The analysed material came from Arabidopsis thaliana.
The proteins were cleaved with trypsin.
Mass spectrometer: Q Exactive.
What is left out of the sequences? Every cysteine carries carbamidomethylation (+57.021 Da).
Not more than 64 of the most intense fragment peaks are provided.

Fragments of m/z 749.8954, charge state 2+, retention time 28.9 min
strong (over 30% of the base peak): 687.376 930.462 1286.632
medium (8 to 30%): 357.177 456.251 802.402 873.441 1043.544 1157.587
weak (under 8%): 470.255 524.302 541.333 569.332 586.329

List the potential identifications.
VLENLGADPSNIRT
How sure: 99%

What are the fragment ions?
357.177 [int LEN] | 541.333 [a5] | 569.332 [b5] | 687.376 [y6] | 802.402 [y7] | 873.441 [y8] | 930.462 [y9] | 1043.544 [y10] | 1157.587 [y11] | 1286.632 [y12]

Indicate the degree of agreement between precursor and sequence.
theoretical_mz=749.8966; error=-1.6 ppm.